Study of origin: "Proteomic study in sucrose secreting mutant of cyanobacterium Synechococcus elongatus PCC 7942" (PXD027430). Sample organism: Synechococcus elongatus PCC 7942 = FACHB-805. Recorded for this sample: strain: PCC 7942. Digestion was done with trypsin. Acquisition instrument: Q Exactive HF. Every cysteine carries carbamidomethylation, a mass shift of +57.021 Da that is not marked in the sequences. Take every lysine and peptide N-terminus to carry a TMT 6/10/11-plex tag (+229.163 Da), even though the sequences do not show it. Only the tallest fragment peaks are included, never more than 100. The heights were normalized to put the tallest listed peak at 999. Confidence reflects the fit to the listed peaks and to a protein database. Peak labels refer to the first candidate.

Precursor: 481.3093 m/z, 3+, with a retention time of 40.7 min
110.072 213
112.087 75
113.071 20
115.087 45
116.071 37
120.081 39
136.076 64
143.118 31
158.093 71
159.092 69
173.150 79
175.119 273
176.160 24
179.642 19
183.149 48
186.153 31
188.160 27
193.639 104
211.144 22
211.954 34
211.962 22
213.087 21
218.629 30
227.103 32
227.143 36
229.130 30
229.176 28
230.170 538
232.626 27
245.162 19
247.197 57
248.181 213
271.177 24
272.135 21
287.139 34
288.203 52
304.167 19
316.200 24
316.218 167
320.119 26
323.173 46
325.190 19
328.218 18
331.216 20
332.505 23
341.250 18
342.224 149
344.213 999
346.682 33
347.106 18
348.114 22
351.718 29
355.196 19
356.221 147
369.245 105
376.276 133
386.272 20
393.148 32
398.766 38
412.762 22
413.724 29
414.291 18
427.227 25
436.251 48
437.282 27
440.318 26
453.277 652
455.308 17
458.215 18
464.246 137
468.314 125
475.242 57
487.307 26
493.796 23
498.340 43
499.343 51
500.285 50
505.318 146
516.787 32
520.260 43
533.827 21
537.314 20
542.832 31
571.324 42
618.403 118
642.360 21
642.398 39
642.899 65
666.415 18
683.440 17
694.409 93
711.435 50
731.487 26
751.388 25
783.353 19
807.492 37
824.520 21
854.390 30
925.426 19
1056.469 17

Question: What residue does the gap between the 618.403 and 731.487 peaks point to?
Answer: The spacing of 113.084 matches leucine or isoleucine (L/I), whose residue mass is 113.084.

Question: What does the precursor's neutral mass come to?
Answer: With 1.00728 as the proton mass, (m/z − 1.00728) × 3 = 1440.906 Da.

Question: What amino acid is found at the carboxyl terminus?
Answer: Lysine (K).

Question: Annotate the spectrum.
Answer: {"y1 +K": 376.28, "y2 +E": 505.32, "y3 +L": 618.40, "y4 +I": 731.49, "b1 +R": 386.27, "b1²⁺": 193.64, "b4 +VPE": 711.44, "b4²⁺": 356.22, "b5 +I": 824.52, "b5²⁺": 412.76, "b7²⁺ +LE": 533.83, "y2-H2O": 487.31, "b2-NH3": 468.31, "b4-NH3": 694.41, "b5-NH3": 807.49, "a4": 683.44, "Imm-R-NH3": 112.09, "intact tag": 230.17}

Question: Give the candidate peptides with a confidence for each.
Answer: RVPEILEK
ID confidence: very high
Lower-ranked matches: none found

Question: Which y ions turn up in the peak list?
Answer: y1, y2, y3 and y4.

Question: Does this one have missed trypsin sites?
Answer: Yes: after R1 (1 in all).